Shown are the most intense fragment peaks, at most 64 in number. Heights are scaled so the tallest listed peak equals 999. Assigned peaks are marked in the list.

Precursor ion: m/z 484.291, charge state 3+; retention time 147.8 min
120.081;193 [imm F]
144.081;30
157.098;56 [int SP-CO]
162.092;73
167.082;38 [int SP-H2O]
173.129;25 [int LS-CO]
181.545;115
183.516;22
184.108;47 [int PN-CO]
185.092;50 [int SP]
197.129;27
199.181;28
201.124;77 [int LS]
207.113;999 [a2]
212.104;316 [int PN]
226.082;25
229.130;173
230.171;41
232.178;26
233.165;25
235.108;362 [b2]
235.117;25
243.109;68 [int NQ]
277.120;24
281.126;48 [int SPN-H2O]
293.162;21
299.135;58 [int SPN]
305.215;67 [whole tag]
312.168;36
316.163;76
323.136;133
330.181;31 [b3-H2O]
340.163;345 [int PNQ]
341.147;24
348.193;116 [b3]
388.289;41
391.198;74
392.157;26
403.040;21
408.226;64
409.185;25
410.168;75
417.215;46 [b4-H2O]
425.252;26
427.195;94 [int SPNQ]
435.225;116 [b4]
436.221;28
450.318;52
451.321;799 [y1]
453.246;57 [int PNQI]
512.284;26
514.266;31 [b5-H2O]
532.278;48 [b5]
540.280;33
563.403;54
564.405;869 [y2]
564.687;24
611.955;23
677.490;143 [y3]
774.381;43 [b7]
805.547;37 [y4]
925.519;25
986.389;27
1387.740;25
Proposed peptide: SFLSPNQILK(+304.21) [99%]
Modifications: a TMTpro tag on K10 | Monoisotopic mass: 1449.8516 Da | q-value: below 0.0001 | Protein match: ATP synthase peripheral stalk subunit OSCP, mitochondrial (Atp5po, Q9DB20) | Protein positions: 163-172 | Measured neutral mass: 1449.851 Da | Residues whose order the peaks leave open: S1-F2

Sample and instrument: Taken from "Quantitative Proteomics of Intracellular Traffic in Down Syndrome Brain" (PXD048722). Derived from Mus musculus. Experimental condition: strain: Ts65Dn x B6C3F1 offspring; material: cerebral cortex synaptic fraction; extract: Triton-insoluble synaptic fraction. Proteolytic enzyme: trypsin. Instrument used: Orbitrap Fusion.